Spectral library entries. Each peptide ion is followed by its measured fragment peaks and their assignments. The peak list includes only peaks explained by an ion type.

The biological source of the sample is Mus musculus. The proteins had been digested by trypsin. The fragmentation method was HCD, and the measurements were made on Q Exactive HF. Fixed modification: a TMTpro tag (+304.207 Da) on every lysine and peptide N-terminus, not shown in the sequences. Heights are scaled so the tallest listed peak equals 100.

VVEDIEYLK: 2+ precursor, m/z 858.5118
136.076 / 8% (imm. Y)
305.215 / 41% (cleaved tag)
340.151 / 1% (internal-EDI-H2O)
344.146 / 7% (internal-VED)
358.162 / 5% (internal-EDI)
376.288 / 29% (a1)
404.284 / 83% (b1)
406.198 / 1% (internal-IEY)
434.295 / 1% (y1-NH3)
451.321 / 84% (y1)
457.230 / 4% (internal-VEDI)
475.358 / 5% (a2)
503.353 / 34% (b2)
521.227 / 3% (internal-DIEY)
564.406 / 31% (y2)
604.400 / 1% (a3)
632.396 / 21% (b3)
727.470 / 37% (y3)
747.424 / 100% (b4)
832.513 / 6% (a5)
838.502 / 4% (y4-H2O)
849.508 / 1% (parent-H2O++)
856.514 / 24% (y4)
860.509 / 34% (b5)
961.554 / 6% (a6)
969.597 / 28% (y5)
989.551 / 71% (b6)
1084.625 / 10% (y6)
1124.621 / 9% (a7)
1134.604 / 1% (b7-H2O)
1152.616 / 40% (b7)
1195.658 / 2% (y7-H2O)
1213.667 / 13% (y7)
1237.702 / 4% (a8)
1265.698 / 18% (b8)
1312.736 / 16% (y8)
Confidence in the match: 99%

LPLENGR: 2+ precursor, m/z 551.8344
102.056 / 5% (imm. E)
112.088 / 11% (imm. R-NH3)
157.109 / 2% (y1-H2O)
158.093 / 21% (y1-NH3)
175.119 / 43% (y1)
215.115 / 9% (y2-NH3)
232.141 / 11% (y2)
305.215 / 42% (cleaved tag)
329.158 / 23% (y3-NH3)
340.187 / 24% (internal-PLE)
346.184 / 64% (y3)
390.304 / 39% (a1)
418.299 / 100% (b1)
454.231 / 10% (internal-PLEN)
457.216 / 2% (y4-H2O)
458.201 / 5% (y4-NH3)
475.227 / 10% (y4)
511.252 / 11% (internal-PLENG)
515.352 / 5% (b2)
571.285 / 4% (y5-NH3)
588.312 / 3% (y5)
600.443 / 8% (a3)
628.437 / 19% (b3)
667.354 / 5% (y6-H2O)
668.339 / 41% (y6-NH3)
685.365 / 90% (y6)
729.484 / 2% (a4)
757.481 / 10% (b4)
Confidence in the match: 99%

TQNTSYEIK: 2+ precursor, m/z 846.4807
136.076 / 7% (imm. Y)
243.109 / 3% (internal-QN)
293.114 / 6% (internal-YE)
305.215 / 39% (cleaved tag)
344.157 / 3% (internal-QNT)
378.268 / 11% (a1)
380.146 / 3% (internal-SYE)
406.263 / 45% (b1)
451.321 / 100% (y1)
506.327 / 9% (a2)
516.312 / 9% (b2-H2O)
534.323 / 27% (b2)
564.406 / 59% (y2)
620.371 / 9% (a3)
648.366 / 39% (b3)
675.439 / 10% (y3-H2O)
693.449 / 38% (y3)
721.420 / 12% (a4)
731.405 / 6% (b4-H2O)
749.414 / 36% (b4)
808.451 / 7% (a5)
818.435 / 16% (b5-H2O)
836.446 / 38% (b5)
837.479 / 10% (parent-H2O++)
837.969 / 14% (parent-NH3++)
856.513 / 32% (y4)
943.546 / 32% (y5)
971.515 / 17% (a6)
981.500 / 15% (b6-H2O)
982.489 / 5% (b6-NH3)
999.510 / 35% (b6)
1026.582 / 4% (y6-H2O)
1044.594 / 19% (y6)
1100.558 / 14% (a7)
1110.540 / 6% (b7-H2O)
1111.527 / 10% (b7-NH3)
1128.553 / 91% (b7)
1141.614 / 3% (y7-NH3)
1158.638 / 15% (y7)
1213.647 / 5% (a8)
1224.612 / 3% (b8-NH3)
1241.638 / 37% (b8)
1269.669 / 8% (y8-NH3)
1286.697 / 10% (y8)
Confidence in the match: 99%

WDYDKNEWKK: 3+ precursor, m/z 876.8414
305.214 / 56% (cleaved tag)
451.321 / 89% (y1)
463.300 / 29% (a1)
491.295 / 42% (b1)
535.357 / 10% (y3++)
599.879 / 8% (y4++)
606.324 / 100% (b2)
656.902 / 6% (y5++)
658.862 / 9% (b5++)
675.067 / 10% (y8+++)
715.887 / 8% (b6++)
741.394 / 5% (a3)
769.390 / 12% (b3)
780.407 / 24% (b7++)
870.839 / 11% (parent-H2O+++)
873.054 / 50% (y6++)
873.446 / 7% (b8++)
883.626 / 42% (y2)
884.416 / 91% (b4)
930.565 / 15% (y7++)
1012.098 / 34% (y8++)
1069.612 / 23% (y9++)
1069.707 / 30% (y3)
1089.599 / 23% (b9++)
1180.741 / 5% (y4-H2O)
1198.750 / 15% (y4)
1312.794 / 16% (y5)
1316.719 / 8% (b5)
1430.760 / 11% (b6)
1559.807 / 22% (b7)
1717.888 / 5% (a8)
1745.884 / 8% (b8)
Confidence in the match: 99%